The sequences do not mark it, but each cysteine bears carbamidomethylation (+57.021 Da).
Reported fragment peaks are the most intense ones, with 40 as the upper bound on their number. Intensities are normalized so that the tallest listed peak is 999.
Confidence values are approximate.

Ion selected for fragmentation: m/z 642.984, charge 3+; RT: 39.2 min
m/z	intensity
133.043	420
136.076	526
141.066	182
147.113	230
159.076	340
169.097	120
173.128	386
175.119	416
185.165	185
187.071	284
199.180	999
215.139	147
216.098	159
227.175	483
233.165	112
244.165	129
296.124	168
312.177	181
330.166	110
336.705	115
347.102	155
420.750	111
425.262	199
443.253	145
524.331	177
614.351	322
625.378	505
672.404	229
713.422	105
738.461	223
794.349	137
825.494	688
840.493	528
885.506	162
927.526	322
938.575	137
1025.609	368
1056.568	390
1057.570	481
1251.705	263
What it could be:
1) GECTNNPESISLTVLHR, secure
Modified residues: only the fixed ones | Formula: C79H131N25O29S | Calculated mass: 1925.9265 Da | Explained intensity: 39% | Source protein: Lipid-binding serum glycoprotein N-terminal domain-containing protein (LOC102170799, A0A452FIU2) | Taxon: Capra hircus | Precursor neutral mass: 1925.930 Da | Peptide ends: one end was not made by the enzyme
Marked peaks: immonium C(cam) at 133.043, a2 at 159.076, y1 at 175.119, b2 at 187.071, y2 at 312.177, internal ESI at 330.166, b3 at 347.102, y3 at 425.262, y4 at 524.331, y5 at 625.378, y6 at 738.461, y7 at 825.494, y8 at 938.575, y9 at 1025.609, y11 at 1251.705

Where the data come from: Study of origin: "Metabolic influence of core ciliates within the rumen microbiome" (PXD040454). Origin (species): Capra hircus. Proteins were cut into peptides with trypsin. Source instrument: Q Exactive HF.